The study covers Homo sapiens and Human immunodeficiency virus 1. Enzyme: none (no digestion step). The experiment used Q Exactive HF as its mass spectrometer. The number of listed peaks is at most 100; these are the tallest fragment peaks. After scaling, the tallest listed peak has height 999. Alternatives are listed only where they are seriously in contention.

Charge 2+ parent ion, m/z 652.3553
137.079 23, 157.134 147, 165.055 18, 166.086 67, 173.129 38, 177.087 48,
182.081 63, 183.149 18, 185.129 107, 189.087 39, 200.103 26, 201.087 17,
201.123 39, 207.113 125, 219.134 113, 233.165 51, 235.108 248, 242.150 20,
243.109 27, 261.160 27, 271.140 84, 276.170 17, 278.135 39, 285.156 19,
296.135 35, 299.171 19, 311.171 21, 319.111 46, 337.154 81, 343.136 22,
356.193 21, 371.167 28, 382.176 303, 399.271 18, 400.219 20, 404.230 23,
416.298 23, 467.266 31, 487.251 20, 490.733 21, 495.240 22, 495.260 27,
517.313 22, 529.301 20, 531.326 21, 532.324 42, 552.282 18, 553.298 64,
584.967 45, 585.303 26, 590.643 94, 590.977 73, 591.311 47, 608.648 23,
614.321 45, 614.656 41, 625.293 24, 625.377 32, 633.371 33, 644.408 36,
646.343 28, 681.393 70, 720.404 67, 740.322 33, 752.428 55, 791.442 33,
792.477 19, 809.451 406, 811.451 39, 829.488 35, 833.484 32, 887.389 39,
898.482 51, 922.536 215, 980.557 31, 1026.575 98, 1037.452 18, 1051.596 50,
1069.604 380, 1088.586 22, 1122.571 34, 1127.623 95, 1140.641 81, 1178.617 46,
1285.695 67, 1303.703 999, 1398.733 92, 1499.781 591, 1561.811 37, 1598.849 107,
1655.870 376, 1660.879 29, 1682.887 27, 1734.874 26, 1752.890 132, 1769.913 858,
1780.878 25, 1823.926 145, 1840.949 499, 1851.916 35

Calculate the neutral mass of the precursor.
Mass (neutral) 1302.696 Da, computed as (m/z − 1.00728) × 2.

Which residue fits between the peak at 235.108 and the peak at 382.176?
With a residue mass of 147.068, phenylalanine (F) matches the gap of 147.068.

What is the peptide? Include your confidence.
{"YAFLGAKFKTSA": "99%"}

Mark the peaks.
y2	177.087
a2	207.113
b2	235.108
int LGA	242.150
y3	278.135
b3	382.176
int GAKF	404.230
a4	467.266
b4	495.260
b5	552.282
y5	553.298
y6	681.393
y7	752.428
y8-H2O	791.442
y8	809.451
b8	898.482
y9	922.536
b9	1026.575
y10-H2O	1051.596
y10	1069.604
b10	1127.623
y11	1140.641
precursor	1303.703

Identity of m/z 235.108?
m/z 235.108 corresponds to b2, i.e. the first 2 residues (YA), charge 1+.